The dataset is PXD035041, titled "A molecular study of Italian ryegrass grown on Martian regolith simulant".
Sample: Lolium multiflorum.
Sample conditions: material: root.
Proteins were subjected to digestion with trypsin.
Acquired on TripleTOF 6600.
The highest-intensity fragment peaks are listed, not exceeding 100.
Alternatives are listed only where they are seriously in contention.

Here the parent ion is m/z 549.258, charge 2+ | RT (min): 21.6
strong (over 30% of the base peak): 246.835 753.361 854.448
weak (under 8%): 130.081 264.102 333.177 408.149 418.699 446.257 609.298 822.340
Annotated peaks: 130.081 [y1-NH3]; 333.177 [y3]; 418.699 [y8-H2O++]; 446.257 [y4]; 609.298 [y5]; 753.361 [y7]; 822.340 [b8]; 854.448 [y8]
Rank 1: DQTGSYLGEK (0.99)
Elemental formula: C46H72N12O19
Theoretical neutral mass: 1096.5037 Da
Intensity explained: 74%
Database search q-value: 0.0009
From protein: Uncharacterized protein (QYE76_016260, A0AAD8U7Z9)
Residues: 112-121
Order not fixed by the main ion series: D1-Q2, G4-S5, E9-K10